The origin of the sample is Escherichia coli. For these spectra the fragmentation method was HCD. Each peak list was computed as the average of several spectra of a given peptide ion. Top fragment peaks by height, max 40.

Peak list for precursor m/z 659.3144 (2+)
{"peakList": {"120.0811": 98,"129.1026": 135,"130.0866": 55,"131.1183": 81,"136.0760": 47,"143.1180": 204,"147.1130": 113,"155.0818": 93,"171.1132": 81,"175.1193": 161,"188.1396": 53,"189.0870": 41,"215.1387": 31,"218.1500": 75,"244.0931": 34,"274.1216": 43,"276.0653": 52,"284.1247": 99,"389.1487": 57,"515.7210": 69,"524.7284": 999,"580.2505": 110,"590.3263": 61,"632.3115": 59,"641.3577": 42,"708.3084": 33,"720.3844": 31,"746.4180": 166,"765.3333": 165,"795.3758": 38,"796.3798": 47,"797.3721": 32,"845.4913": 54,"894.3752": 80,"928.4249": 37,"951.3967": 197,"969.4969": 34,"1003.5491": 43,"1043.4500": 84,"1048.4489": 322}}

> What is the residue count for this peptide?
It has 13 residues.

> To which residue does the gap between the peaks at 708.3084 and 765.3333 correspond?
The gap is 57.0249, which matches glycine (G), residue mass 57.0215.

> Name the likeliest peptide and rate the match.
LGVPGEGQGC(+57.02)TSR [very high]

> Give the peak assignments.
143.12 -> a2 | 155.08 -> int PG | 171.11 -> b2 | 175.12 -> y1 | 189.09 -> int TS | 244.09 -> int GEG | 284.12 -> int PGE | 515.72 -> y10-H2O++ | 524.73 -> y10++ | 580.25 -> y5 | 708.31 -> y6 | 765.33 -> y7 | 894.38 -> y8 | 951.40 -> y9 | 1048.45 -> y10

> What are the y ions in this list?
y1, y5, y6, y7, y8, y9 and y10.

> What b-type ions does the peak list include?
b2.

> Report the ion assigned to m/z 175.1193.
The m/z 175.1193 peak is y1, meaning the last residue (R), charge 1+.